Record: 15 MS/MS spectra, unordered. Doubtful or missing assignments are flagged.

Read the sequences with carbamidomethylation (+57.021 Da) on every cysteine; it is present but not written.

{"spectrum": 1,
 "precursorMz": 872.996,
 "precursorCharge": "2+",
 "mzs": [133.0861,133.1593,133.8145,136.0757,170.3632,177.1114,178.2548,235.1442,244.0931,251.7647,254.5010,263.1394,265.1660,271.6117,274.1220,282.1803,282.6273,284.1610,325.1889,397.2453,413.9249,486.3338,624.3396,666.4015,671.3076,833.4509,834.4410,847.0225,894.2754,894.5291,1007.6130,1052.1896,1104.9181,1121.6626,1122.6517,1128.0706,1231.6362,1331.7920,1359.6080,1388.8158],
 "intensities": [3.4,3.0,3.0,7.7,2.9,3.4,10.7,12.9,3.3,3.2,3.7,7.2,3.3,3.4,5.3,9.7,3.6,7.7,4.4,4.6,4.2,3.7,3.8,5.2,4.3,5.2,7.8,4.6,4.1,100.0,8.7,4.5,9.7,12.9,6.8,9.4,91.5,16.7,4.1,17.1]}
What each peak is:
- y8, 894.5291
- y9 +I, 1007.6130
- y10 +N, 1121.6626
- y12 +PL, 1331.7920
- y12^2+, 666.4015
- y13 +G, 1388.8158
- b3 +EGG, 244.0931
- b7, 624.3396
- b9-H2O, 833.4509
- b9-NH3, 834.4410
- int PLN, 325.1889
Peptide call: EGGLGPLNIPLLADVTR(+10)
Posterior probability: 0.90
Modified residues: a heavy SILAC label on R17 | Molecular formula: C71[13C]6H131N17[15N]4O24 | Bond coverage: 6 of 16 | Stretches of unproven order: E1-G3, P6-L7, P10-R17

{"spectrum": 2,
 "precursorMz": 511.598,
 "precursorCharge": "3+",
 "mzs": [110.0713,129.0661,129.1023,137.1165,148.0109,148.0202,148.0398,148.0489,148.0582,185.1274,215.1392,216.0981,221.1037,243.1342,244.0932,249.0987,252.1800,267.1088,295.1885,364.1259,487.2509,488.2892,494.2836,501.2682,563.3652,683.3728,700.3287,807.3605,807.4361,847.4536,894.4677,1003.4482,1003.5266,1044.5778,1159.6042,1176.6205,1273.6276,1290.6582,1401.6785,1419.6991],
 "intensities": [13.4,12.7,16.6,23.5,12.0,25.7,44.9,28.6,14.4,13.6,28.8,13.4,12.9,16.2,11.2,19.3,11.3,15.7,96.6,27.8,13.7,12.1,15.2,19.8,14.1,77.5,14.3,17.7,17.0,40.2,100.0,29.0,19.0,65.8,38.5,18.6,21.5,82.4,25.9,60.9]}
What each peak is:
- y1 +R(+10), 185.1274
- y4 +TNS, 487.2509
- y6 +PV, 683.3728
- y10, 1176.6205
- y11 +N, 1290.6582
- y12 +E, 1419.6991
- b2 +LE, 243.1342
- y11-NH3, 1273.6276
- y12-H2O, 1401.6785
- a2, 215.1392
Peptide call: LENNENK(+8)PVTNSR(+10)
Posterior probability: 0.99
Modified residues: a heavy SILAC label on K7 and a heavy SILAC label on R13 | Molecular formula: C49[13C]12H103N15[15N]6O24 | Bond coverage: 6 of 12 | Stretches of unproven order: N4-K7, P8-V9, T10-S12

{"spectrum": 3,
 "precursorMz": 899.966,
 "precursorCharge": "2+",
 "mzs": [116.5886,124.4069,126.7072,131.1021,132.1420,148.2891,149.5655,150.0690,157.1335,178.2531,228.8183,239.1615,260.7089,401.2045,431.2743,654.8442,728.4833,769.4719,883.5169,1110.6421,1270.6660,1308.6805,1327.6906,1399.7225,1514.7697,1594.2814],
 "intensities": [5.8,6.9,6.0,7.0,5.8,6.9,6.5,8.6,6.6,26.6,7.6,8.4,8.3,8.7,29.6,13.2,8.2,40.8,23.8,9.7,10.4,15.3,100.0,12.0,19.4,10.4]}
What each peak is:
- y3 +YIK(+8), 431.2743
- y6 +PLQ, 769.4719
- y7 +N, 883.5169
- y9 +NL, 1110.6421
- y10 +C, 1270.6660
- y11 +G, 1327.6906
- b4, 401.2045
- a2, 157.1335
Peptide call: ALTDAGCNLNPLQYIK(+8)
Posterior probability: 0.90
Modified residues: a heavy SILAC label on K16 | Molecular formula: C72[13C]6H127N19[15N]2O25S | Bond coverage: 7 of 15 | Stretches of unproven order: A1-D4, N8-L9, P11-Q13, Y14-K16

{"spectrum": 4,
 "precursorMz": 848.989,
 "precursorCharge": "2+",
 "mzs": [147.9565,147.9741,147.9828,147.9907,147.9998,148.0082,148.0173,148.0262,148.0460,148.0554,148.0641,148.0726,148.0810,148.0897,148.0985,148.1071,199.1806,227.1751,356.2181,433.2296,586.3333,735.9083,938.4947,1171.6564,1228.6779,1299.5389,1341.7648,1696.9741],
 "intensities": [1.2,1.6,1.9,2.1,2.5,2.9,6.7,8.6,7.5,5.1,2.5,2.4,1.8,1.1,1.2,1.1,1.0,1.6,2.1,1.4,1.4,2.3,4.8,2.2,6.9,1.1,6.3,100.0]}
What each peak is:
- y8, 938.4947
- y10 +PK(+8), 1171.6564
- y10^2+, 586.3333
- y11 +G, 1228.6779
- y12 +L, 1341.7648
- y13^2+ +E, 735.9083
- b2 +LL, 227.1751
- b3 +E, 356.2181
- a2, 199.1806
- precursor, 1696.9741
Peptide call: LLELGPK(+8)PEVAQQTR(+10)
Posterior probability: 0.90
Modified residues: a heavy SILAC label on K7 and a heavy SILAC label on R15 | Molecular formula: C62[13C]12H127N15[15N]6O23 | Bond coverage: 5 of 14 | Stretches of unproven order: P6-K7, P8-R15

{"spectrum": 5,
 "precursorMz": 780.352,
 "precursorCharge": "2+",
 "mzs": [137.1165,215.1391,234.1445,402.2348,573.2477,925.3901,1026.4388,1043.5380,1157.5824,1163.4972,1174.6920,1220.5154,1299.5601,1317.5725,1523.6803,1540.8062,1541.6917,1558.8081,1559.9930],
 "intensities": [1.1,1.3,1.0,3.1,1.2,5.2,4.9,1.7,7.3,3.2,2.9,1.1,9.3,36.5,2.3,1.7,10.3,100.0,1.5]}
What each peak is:
- y7, 925.3901
- y8 +T, 1026.4388
- y9 +H, 1163.4972
- y10 +G, 1220.5154
- y11 +P, 1317.5725
- y9-H2O^2+, 573.2477
- y11-H2O, 1299.5601
- a2, 215.1391
Peptide call: ELPGHTGYLSCCR(+10)
Posterior probability: 0.90
Modified residues: a heavy SILAC label on R13 | Molecular formula: C58[13C]6H100N16[15N]4O21S2 | Bond coverage: 5 of 12 | Stretches of unproven order: E1-L2, G7-R13

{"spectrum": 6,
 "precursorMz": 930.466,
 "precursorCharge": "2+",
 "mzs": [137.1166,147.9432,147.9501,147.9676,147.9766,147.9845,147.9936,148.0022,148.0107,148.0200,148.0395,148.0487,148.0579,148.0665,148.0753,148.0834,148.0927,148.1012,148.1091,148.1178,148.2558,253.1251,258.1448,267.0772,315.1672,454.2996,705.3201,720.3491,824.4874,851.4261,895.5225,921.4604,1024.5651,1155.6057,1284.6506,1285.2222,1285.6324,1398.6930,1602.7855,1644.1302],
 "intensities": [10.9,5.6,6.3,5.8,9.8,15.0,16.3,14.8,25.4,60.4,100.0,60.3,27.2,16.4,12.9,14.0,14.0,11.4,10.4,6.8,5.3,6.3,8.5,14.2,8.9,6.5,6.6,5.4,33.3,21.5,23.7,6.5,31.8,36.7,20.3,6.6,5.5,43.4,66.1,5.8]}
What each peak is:
- y3 +YK(+8)K(+8), 454.2996
- y7, 824.4874
- y8 +A, 895.5225
- y9 +E, 1024.5651
- y10 +M, 1155.6057
- y11 +E, 1284.6506
- y12 +N, 1398.6930
- y14 +GF, 1602.7855
- y15^2+ +V, 851.4261
- b3 +SAV, 258.1448
- b4 +G, 315.1672
- b7 +FNE, 705.3201
- y1-H2O, 137.1166
- precursor-H2O^2+, 921.4604
Peptide call: SAVGFNEMEAPTTAYK(+8)K(+8)
Posterior probability: 0.99
Modified residues: a heavy SILAC label on K16 and a heavy SILAC label on K17 | Molecular formula: C69[13C]12H126N16[15N]4O27S | Bond coverage: 10 of 16 | Stretches of unproven order: S1-A2, P11-A14, Y15-K17

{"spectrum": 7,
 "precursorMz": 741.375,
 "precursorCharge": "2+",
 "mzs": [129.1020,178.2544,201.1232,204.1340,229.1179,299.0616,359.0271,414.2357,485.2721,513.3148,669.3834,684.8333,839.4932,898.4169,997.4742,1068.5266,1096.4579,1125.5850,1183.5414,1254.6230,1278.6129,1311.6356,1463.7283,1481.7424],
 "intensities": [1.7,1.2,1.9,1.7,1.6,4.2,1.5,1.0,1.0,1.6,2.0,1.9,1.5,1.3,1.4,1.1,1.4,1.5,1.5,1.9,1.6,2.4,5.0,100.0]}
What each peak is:
- y2 +GK, 204.1340
- y8, 898.4169
- y9 +V, 997.4742
- y10 +A, 1068.5266
- y11 +D, 1183.5414
- y12 +K, 1311.6356
- y13^2+ +G, 684.8333
- b4, 414.2357
- b5 +A, 485.2721
- b12, 1278.6129
- y1-H2O, 129.1020
- precursor, 1481.7424
Peptide call: LGKDAVEDLESVGK with a sodium ion in place of a proton (+21.982 Da) (unlocalised)
Posterior probability: 0.40
Other candidates: anything else - 0.60

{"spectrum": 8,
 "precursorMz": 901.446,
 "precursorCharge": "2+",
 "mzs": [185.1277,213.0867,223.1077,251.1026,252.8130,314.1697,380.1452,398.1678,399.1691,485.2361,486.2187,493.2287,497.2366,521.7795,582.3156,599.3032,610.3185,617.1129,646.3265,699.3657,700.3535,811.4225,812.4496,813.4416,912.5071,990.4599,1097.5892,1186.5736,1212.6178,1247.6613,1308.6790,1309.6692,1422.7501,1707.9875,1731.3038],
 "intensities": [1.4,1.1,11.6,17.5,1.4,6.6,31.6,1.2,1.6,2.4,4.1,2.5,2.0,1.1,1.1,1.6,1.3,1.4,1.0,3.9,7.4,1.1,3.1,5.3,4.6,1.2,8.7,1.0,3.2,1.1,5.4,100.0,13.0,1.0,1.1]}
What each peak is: nothing assigned
Peptide call: not identified

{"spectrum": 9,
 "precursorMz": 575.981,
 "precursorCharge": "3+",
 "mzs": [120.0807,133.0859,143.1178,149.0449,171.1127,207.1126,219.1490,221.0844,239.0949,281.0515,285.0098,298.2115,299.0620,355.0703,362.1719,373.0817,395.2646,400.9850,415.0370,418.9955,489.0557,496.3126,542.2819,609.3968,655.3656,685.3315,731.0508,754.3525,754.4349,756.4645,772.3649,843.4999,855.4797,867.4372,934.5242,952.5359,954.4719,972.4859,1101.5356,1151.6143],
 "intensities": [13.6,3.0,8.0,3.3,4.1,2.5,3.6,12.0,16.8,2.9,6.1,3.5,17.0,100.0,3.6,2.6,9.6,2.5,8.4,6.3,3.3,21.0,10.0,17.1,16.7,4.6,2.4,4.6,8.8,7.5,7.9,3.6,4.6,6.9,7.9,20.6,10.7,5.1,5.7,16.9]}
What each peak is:
- y2 +IR(+10), 298.2115
- y4 +DE, 542.2819
- y5 +I, 655.3656
- y6 +V, 754.4349
- y7 +T, 855.4797
- y8 +P, 952.5359
- b2 +AV, 171.1127
- y8-H2O, 934.5242
- a2, 143.1178
- int FVD, 362.1719
- F immonium, 120.0807
Peptide call: AVFVDLEPTVIDEIR(+10)
Posterior probability: 0.99
Modified residues: a heavy SILAC label on R15 | Molecular formula: C72[13C]6H126N14[15N]4O25 | Bond coverage: 7 of 14 | Stretches of unproven order: A1-V2, F3-E7, D12-E13, I14-R15

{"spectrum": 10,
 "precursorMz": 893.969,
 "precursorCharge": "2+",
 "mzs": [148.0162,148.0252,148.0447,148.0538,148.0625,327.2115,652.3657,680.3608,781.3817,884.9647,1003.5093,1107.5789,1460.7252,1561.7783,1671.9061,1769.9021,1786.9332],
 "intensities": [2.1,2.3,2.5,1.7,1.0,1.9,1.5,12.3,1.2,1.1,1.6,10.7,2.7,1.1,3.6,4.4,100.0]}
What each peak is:
- y3 +TAK(+8), 327.2115
- y10, 1107.5789
- y15, 1671.9061
- b6, 680.3608
- b9 +PPE, 1003.5093
- b13, 1460.7252
- b14 +T, 1561.7783
- a6, 652.3657
- precursor-H2O^2+, 884.9647
- precursor, 1786.9332
Peptide call: DR(+10)EVGIPPEQSLETAK(+8)
Posterior probability: 0.90
Modified residues: a heavy SILAC label on R2 and a heavy SILAC label on K16 | Molecular formula: C63[13C]12H125N15[15N]6O28 | Bond coverage: 5 of 15 | Stretches of unproven order: R2-I6, P7-E9, Q10-E13, A15-K16

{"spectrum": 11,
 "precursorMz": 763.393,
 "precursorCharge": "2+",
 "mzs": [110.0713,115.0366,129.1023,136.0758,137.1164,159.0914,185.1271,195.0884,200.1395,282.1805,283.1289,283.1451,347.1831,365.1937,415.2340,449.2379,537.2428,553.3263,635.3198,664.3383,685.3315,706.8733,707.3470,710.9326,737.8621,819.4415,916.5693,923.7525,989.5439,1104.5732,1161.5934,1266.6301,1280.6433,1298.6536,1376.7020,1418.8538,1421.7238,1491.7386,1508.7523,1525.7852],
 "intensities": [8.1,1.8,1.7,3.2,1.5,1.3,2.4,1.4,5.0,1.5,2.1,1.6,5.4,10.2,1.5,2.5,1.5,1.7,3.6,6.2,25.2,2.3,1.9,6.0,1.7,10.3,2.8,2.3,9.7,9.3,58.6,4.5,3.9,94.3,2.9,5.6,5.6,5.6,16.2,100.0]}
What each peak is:
- y1 +R(+10), 185.1271
- y3 +YT, 449.2379
- y4 +W, 635.3198
- y6 +AL, 819.4415
- y8 +GI, 989.5439
- y9 +D, 1104.5732
- y10 +G, 1161.5934
- y11 +H, 1298.6536
- b3 +NLH, 365.1937
- b5 +GD, 537.2428
- b7 +GI, 707.3470
- y11-H2O, 1280.6433
- b3-H2O, 347.1831
- a2, 200.1395
- precursor, 1525.7852
- int HG, 195.0884
- H immonium, 110.0713
- Y immonium, 136.0758
- W immonium, 159.0914
Peptide call: NLHGDGIALWYTR(+10)
Posterior probability: 0.99
Modified residues: a heavy SILAC label on R13 | Molecular formula: C63[13C]6H102N16[15N]4O19 | Bond coverage: 8 of 12 | Stretches of unproven order: N1-L2, G6-I7, A8-L9, Y11-T12

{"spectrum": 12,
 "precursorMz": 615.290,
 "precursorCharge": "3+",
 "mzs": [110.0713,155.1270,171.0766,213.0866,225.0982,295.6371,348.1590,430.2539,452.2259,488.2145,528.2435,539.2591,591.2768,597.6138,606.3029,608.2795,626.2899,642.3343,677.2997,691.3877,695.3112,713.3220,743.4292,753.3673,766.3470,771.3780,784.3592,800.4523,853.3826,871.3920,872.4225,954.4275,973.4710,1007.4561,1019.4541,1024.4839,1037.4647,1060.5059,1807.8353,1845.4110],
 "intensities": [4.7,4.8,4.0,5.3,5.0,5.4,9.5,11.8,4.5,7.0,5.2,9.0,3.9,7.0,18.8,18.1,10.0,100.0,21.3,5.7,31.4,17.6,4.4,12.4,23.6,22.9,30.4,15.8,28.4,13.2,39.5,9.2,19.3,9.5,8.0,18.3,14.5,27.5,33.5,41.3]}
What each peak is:
- y1 +K(+8), 155.1270
- y3 +FQ, 430.2539
- y5 +PD, 642.3343
- y6 +E, 771.3780
- y7 +T, 872.4225
- y8 +T, 973.4710
- y9 +S, 1060.5059
- b2 +HS, 225.0982
- b4 +LN, 452.2259
- b5 +S, 539.2591
- b6 +S, 626.2899
- b7 +S, 713.3220
- b8 +A, 784.3592
- b9 +S, 871.3920
- y6-H2O, 753.3673
- b6-H2O, 608.2795
- b7-H2O, 695.3112
- b7-H2O^2+, 348.1590
- b8-H2O, 766.3470
- b9-H2O, 853.3826
- b10-H2O, 954.4275
- b11-H2O^2+, 528.2435
- int PD, 213.0866
- int PDFQ, 488.2145
- H immonium, 110.0713
Peptide call: HSLNSSSASTTEPDFQK(+8)
Posterior probability: 0.99
Modified residues: a heavy SILAC label on K17 | Molecular formula: C70[13C]6H118N20[15N]2O31 | Bond coverage: 12 of 16 | Stretches of unproven order: H1-S2, L3-N4, P13-D14, F15-Q16

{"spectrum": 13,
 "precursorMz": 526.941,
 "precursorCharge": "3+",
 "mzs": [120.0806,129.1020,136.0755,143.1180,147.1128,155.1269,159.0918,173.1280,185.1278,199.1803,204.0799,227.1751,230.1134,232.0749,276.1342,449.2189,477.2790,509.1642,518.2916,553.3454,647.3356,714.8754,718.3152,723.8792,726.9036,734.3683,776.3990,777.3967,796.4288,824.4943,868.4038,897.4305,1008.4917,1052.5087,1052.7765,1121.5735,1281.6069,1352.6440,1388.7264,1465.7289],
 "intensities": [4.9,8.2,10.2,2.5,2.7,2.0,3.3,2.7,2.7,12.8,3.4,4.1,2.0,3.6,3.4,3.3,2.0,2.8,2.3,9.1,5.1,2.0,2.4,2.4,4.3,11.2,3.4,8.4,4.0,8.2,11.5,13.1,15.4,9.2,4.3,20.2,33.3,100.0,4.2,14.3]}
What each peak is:
- y1 +R(+10), 185.1278
- y9, 1008.4917
- y10 +I, 1121.5735
- y11 +C, 1281.6069
- y12 +A, 1352.6440
- y13 +L, 1465.7289
- b2 +LL, 227.1751
- a2, 199.1803
- int AC-CO, 204.0799
- int AC, 232.0749
Peptide call: LLACIASR(+10)PGQCGR(+10)
Posterior probability: 0.55
Other candidates: anything else - 0.45

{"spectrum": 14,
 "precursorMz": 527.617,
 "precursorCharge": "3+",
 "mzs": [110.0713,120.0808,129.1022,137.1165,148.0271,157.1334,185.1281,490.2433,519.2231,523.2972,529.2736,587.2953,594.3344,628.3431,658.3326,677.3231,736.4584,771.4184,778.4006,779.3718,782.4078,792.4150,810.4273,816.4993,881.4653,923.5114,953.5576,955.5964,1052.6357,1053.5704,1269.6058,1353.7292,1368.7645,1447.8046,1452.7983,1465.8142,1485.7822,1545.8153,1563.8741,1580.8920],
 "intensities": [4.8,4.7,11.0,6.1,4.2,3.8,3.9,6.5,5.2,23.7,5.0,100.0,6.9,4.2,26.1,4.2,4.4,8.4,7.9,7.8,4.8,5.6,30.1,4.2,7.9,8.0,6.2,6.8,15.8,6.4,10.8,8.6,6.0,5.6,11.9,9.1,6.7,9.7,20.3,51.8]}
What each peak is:
- y4, 490.2433
- y5 +P, 587.2953
- y6 +A, 658.3326
- y7 +L, 771.4184
- b7, 810.4273
- b8 +L, 923.5114
- y1-H2O, 137.1165
- y5-CH4SO, 523.2972
- y6-CH4SO, 594.3344
- b7-H2O, 792.4150
Peptide call: MQK(+8)EITALAPSTM(ox)K(+8)
Posterior probability: 0.90
Modified residues: a heavy SILAC label on K3, oxidation on M13 and a heavy SILAC label on K14 | Molecular formula: C54[13C]12H117N13[15N]4O22S2 | Bond coverage: 4 of 13 | Stretches of unproven order: M1-A7, S11-K14

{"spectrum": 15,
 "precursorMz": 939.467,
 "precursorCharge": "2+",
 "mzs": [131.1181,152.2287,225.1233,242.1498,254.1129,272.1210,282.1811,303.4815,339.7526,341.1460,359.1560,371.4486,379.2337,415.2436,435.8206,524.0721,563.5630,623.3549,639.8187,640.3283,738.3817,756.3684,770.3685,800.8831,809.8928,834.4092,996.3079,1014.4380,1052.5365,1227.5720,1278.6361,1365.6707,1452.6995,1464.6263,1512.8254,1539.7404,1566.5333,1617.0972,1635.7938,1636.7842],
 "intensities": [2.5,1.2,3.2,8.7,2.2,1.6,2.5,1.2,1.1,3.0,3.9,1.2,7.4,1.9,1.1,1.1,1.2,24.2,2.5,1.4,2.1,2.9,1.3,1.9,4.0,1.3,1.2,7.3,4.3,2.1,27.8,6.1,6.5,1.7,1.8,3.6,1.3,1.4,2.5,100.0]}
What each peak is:
- y2 +PR(+10), 282.1811
- y3 +P, 379.2337
- y5 +PF, 623.3549
- y6 +D, 738.3817
- y9 +NSL, 1052.5365
- y11 +PE, 1278.6361
- y11^2+, 639.8187
- y12 +S, 1365.6707
- y13 +S, 1452.6995
- y14 +S, 1539.7404
- y14^2+, 770.3685
- y15 +P, 1636.7842
- b2 +LQ, 242.1498
- y15-H2O^2+, 809.8928
- b2-NH3, 225.1233
- int PEN, 341.1460
- int PSSS, 359.1560
Peptide call: LQPSSSPENSLDPFPPR(+10)
Posterior probability: 0.99
Modified residues: a heavy SILAC label on R17 | Molecular formula: C76[13C]6H126N18[15N]4O28 | Bond coverage: 10 of 16 | Stretches of unproven order: L1-Q2, P7-E8, N9-L11, P13-F14, P16-R17

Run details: The sample was prepared from Homo sapiens. The proteins were cleaved with trypsin. The instrument in this experiment was Orbitrap Fusion Lumos. Fragment m/z values are singly charged equivalents where a charge could be assigned, and as recorded otherwise.